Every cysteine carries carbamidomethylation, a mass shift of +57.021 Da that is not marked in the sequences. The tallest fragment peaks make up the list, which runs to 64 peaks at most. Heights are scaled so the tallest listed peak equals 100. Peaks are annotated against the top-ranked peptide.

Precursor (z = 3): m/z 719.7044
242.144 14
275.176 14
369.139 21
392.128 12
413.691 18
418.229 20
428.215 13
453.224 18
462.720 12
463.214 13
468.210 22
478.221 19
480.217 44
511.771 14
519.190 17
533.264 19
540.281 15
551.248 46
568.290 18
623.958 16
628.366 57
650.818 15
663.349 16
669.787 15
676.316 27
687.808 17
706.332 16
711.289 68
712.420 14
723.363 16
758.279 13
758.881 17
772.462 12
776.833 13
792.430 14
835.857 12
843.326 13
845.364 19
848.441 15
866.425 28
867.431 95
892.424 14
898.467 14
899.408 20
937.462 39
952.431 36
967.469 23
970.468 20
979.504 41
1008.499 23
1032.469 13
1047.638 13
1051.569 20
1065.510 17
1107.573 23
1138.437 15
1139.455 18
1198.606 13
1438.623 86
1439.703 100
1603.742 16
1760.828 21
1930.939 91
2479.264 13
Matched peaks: [(275.176, "y2 +QK"), (533.264, "y4 +EE"), (866.425, "y7 +FSV"), (979.504, "y8 +I"), (1107.573, "y9 +Q"), (1930.939, "y17"), (937.462, "b9")]
Candidate sequences:
#1 LLPSSHAACLQIFSVEEQK - 0.90
Modified residues: only the fixed ones
Mass error: -1.0 ppm
Intensity explained: 16%

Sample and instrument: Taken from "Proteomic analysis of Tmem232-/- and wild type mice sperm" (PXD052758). Sample: Mus musculus. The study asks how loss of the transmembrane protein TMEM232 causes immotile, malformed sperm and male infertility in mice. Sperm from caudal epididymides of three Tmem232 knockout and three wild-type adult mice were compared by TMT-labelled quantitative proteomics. Sample details: material: sperm from caudal epididymis; time: 8 weeks old; multiplexed genotypes: Tmem232 knockout and wild type. Proteins were cut into peptides with trypsin. Data acquired on timsTOF Pro. These are deconvoluted peaks, so an ion of higher charge, the precursor included, can appear at its 1+ m/z.